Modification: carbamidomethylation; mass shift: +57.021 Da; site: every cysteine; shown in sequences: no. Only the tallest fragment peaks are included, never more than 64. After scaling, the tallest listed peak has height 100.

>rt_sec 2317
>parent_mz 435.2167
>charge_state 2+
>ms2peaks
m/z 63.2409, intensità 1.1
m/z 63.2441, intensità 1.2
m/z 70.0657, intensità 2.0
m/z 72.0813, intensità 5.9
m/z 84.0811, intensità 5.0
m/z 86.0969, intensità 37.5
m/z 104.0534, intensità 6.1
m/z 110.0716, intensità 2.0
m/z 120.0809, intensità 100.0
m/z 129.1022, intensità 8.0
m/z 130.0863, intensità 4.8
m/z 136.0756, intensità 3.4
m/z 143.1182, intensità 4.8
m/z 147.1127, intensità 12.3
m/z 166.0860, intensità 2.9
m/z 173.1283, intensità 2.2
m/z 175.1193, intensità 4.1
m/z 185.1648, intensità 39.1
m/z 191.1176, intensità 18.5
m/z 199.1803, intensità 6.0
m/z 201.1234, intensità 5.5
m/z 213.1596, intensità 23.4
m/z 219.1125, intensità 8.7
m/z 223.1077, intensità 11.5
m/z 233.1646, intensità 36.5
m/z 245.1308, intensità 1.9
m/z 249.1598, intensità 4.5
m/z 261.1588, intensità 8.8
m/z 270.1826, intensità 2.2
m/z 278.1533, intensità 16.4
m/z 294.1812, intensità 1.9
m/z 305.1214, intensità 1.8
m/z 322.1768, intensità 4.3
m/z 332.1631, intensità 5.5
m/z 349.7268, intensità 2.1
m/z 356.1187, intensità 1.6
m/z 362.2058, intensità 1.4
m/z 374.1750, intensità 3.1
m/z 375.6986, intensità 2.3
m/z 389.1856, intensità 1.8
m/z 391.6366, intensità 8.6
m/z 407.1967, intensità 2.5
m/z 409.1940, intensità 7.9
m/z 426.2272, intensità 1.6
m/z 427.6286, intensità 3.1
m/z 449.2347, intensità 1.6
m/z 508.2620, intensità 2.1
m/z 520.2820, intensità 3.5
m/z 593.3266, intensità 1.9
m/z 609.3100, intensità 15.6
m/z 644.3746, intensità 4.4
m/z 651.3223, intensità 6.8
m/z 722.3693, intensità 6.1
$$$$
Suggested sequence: FAMLEMK (99%)
Chemical formula: C39H64N8O10S2; Precursor error: +0.2 ppm; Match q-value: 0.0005; Measured neutral mass: 868.419 Da; Residues the ladder does not order: none
Explained peaks: 84.0811 is Imm-K-NH3; 86.0969 is Imm-L/I; 104.0534 is Imm-M; 120.0809 is Imm-F; 129.1022 is y(1)-H2O; 130.0863 is y(1)-NH3; 147.1127 is y(1); 191.1176 is a(2); 219.1125 is b(2); 245.1308 is internal-ML; 278.1533 is y(2); 374.1750 is internal-MLE; 389.1856 is y(3)-H2O; 407.1967 is y(3); 520.2820 is y(4); 651.3223 is y(5); 722.3693 is y(6)

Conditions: Organism: Psylliodes chrysocephalus. Enzyme: trypsin. Instrument = Q Exactive; fragmentation = HCD.